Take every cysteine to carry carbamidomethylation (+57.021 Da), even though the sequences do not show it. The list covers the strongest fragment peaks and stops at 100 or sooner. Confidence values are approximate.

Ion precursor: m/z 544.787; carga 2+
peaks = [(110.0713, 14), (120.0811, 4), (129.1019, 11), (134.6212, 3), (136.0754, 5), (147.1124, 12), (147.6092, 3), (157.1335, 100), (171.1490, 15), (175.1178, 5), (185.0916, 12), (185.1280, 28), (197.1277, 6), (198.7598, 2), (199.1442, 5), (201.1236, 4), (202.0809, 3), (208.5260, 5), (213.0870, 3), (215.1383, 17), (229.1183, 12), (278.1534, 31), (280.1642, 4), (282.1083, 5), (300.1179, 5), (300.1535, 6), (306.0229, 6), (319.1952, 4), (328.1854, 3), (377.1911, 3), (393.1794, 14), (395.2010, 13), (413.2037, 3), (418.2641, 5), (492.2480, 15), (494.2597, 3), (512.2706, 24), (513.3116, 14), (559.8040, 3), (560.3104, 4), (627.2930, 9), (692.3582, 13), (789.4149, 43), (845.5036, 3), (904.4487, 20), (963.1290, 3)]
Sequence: AIDPSLVDMK (prob. 99%)
Molecular formula: C47H81N11O16S; Theoretical neutral mass: 1087.5583 Da; Backbone bonds with an ion: 7 of 9; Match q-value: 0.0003; Species: Homo sapiens; Neutral mass: 1087.559 Da; Residues the ladder does not order: A1-I2, S5-L6
Assignments:
147.1124: y(1)
278.1534: y(2)
393.1794: y(3)
492.2480: y(4)
692.3582: y(6)
789.4149: y(7)
904.4487: y(8)
185.1280: b(2)
300.1535: b(3)
129.1019: y(1)-H2O
157.1335: a(2)
185.0916: int PS
201.1236: int SL
213.0870: int DP
229.1183: int ID
282.1083: int DPS-H2O
300.1179: int DPS
328.1854: int LVD
413.2037: int IDPS
512.2706: int PSLVD

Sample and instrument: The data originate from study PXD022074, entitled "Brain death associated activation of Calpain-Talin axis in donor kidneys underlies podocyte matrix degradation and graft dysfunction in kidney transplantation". The biological source of the sample is Homo sapiens. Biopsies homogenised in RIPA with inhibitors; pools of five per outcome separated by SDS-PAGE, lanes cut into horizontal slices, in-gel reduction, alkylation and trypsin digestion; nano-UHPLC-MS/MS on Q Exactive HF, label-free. Sample details: run type: fraction series; material: kidney cortex biopsy, pooled; fraction: gel slice 06. Cleavage enzyme: trypsin. The measurements were made on Q Exactive HF.